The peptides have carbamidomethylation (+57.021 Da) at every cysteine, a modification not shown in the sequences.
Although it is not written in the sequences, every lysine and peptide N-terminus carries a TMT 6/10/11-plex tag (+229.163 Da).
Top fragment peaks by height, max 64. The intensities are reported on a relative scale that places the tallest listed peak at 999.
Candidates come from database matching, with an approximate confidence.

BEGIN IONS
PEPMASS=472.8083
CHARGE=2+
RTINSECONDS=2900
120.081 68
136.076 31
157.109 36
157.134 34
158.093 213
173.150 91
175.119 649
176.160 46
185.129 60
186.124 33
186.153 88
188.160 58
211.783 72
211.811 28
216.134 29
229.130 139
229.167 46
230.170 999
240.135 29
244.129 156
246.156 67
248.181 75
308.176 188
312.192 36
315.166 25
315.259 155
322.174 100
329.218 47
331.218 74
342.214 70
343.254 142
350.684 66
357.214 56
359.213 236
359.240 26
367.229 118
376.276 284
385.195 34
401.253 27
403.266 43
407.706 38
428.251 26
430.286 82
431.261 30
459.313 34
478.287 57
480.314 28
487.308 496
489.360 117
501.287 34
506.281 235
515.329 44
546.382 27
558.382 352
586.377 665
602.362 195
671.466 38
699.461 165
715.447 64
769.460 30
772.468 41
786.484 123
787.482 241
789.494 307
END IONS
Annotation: 175.12: y1 | 246.16: y2 | 359.24: y3 | 515.33: y5 | 602.36: y6 | 343.25: b1 | 430.29: b2 | 487.31: b3 | 586.38: b4 | 699.46: b5 | 157.11: y1-H2O | 158.09: y1-NH3 | 229.13: y2-NH3 | 342.21: y3-NH3 | 315.26: a1 | 459.31: a3 | 558.38: a4 | 671.47: a5 | 244.13: int SGV | 357.21: int SGVI | 230.17: intact tag
Shortlist:
* ISGVIAR - 99%
PTMs: only the fixed ones
Formula: C39[13C]4H78N11[15N]O11
Bond coverage: 6 of 6
Neutral mass: 943.602 Da

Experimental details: This sample is of Mus musculus origin. Conditions of this sample: material: liver. The peptides come from proteins digested with trypsin. Recorded on Q Exactive HF.